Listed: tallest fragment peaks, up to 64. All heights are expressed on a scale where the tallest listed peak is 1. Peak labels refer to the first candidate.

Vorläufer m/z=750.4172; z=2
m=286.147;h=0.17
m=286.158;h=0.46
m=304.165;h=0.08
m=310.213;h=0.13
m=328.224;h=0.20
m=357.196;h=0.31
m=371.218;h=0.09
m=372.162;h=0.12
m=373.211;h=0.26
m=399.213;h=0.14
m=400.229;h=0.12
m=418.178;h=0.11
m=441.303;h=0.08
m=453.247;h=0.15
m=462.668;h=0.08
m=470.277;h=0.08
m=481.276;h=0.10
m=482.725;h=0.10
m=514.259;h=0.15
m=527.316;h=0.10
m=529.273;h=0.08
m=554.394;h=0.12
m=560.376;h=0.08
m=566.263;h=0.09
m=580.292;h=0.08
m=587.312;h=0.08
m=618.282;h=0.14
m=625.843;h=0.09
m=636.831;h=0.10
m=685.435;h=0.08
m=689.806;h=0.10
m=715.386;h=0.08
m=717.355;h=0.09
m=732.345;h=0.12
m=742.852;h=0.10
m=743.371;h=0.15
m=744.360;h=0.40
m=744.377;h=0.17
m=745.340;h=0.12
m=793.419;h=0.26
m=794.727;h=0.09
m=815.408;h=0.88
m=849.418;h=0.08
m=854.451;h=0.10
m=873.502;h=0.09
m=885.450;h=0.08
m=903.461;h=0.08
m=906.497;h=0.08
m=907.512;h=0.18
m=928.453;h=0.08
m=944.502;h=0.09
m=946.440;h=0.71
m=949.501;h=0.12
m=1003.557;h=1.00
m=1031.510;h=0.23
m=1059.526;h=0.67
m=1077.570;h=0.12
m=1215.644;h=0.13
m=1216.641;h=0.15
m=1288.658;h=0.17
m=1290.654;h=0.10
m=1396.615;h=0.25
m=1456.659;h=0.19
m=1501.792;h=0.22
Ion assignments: 400.229 = y3, 529.273 = y4, 744.360 = y6, 815.408 = y7, 946.440 = y8, 1059.526 = y9, 328.224 = b3, 441.303 = b4, 554.394 = b5, 685.435 = b6, 286.147 = y2-NH3, 310.213 = b3-H2O, 418.178 = internal MASQ
Leading candidate: ITLLLMASQEPQR
Match confidence: 99%
Modified residues: none | Calculated mass: 1498.8177 Da | Error: +1.4 ppm | Bond coverage: 7 of 12 | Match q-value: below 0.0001 | From protein: von Willebrand factor (VWF, P04275) | Position in protein: 1380-1392 | Organism: Homo sapiens

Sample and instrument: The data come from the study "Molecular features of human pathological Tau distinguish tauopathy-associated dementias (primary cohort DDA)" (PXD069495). Material from Homo sapiens was analysed. Sample conditions: material: cerebral cortex; clinical group: chronic traumatic encephalopathy; extract: sarkosyl-insoluble fraction. Protein cleavage by trypsin. The measurements were made on timsTOF Pro.